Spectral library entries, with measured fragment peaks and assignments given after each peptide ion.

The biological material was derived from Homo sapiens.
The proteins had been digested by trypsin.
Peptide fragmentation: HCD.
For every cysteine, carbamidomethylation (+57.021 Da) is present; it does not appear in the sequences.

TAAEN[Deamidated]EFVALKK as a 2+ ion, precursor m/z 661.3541
129.102: 100 y1-H2O
173.092: 82 b2
155.081: 81 b2-H2O
145.097: 80 a2
226.118: 53 b3-H2O
100.076: 36
201.087: 31 AE internal
102.055: 30 imm E
459.328: 30 y4
275.207: 29 y2
175.119: 27
120.081: 26 imm F
147.113: 26 y1
832.454: 21
127.087: 19
949.536: 18 y8
136.076: 18
245.076: 17 EN[Deamidated] internal
731.405: 17
130.086: 16 y1-NH3
388.291: 15 y3
134.027: 15
316.114: 14 AEN[Deamidated] internal
705.466: 14 y6
181.097: 14
157.133: 12 AL-CO internal
185.128: 12 AL internal
1078.578: 12 y9
558.398: 12 y5
834.508: 12 y7
101.071: 12
110.071: 11
110.060: 11
242.186: 11 LK internal
531.329: 11
1149.618: 10 y10
725.345: 9
392.146: 9 N[Deamidated]EF internal
402.283: 9
961.496: 9
Match probability: 99%

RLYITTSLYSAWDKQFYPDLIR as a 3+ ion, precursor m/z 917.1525
375.224: 100
129.103: 76
923.500: 72 y7
613.371: 68 y5
401.287: 60 y3
616.368: 57
147.113: 54
776.430: 49 y6
276.156: 44
474.291: 43
258.145: 43
545.331: 42
948.548: 37 b8
159.092: 37 imm W
772.453: 34
175.119: 33 y1
136.076: 32 imm Y
130.087: 32
1571.794: 32
240.135: 31
1051.567: 29 y8
715.440: 26
1570.816: 21 b13
1007.215: 15
242.151: 15
1064.237: 15
120.081: 15 imm F
1269.684: 14 b11
1455.747: 13 b12
580.185: 13
835.468: 13 b7
1179.645: 13 y9
1294.676: 13 y10
1111.634: 13
271.140: 13
1034.536: 12 y8-NH3
1198.645: 12 b10
552.189: 11
777.423: 11
1241.681: 11 a11
Match probability: 99%

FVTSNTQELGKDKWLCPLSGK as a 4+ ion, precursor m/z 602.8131
120.081: 100 imm F
219.149: 53 a2
129.102: 22 y1-H2O
501.303: 20 y5
677.360: 15
790.445: 12
291.166: 12 y3
514.298: 11
661.336: 11 y6
175.119: 11
199.180: 10
161.092: 10 TS-CO internal
110.072: 10
247.144: 10 b2
621.273: 8
774.417: 8 y7
960.509: 8
136.076: 6
101.071: 6 imm Q
189.087: 6 TS internal
204.134: 6 y2
159.092: 6 imm W
147.113: 6 y1
173.129: 5
702.417: 5
130.086: 5 y1-NH3
720.344: 5
187.108: 5 y2-NH3
518.294: 5
751.413: 5 y13^2
631.379: 5
186.124: 5 y2-H2O
694.870: 5 y12^2
102.055: 4 imm E
285.119: 4
116.071: 4
227.175: 4
230.113: 4 TQ internal
871.456: 4 y15-NH3^2
143.081: 4
Match probability: 99%

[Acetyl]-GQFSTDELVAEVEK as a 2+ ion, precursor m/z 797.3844
228.098: 100 b2
100.040: 36 b1
120.081: 36 imm F
575.307: 27 y5
101.071: 26 imm Q
129.066: 23
117.066: 19
375.166: 17 b3
147.113: 15 y1
375.225: 15 y3
200.103: 12 a2
129.102: 8 y1-H2O
276.156: 8 y2
674.371: 7 y6
504.262: 7 y4
258.146: 6 y2-H2O
347.171: 6 a3
136.076: 6
300.156: 5 VAE internal
159.091: 5
1132.567: 5 y10
201.123: 5
1124.231: 5
1134.562: 5
130.086: 5 y1-NH3
1219.594: 5 y11
385.146: 4
346.127: 4
916.522: 4
1028.588: 4
545.236: 4 b5-H2O
739.139: 4
123.727: 4
655.099: 4
358.160: 4 DEL internal
397.134: 4
235.109: 4 FS internal
532.162: 3
211.731: 3
293.688: 3
Match probability: 99%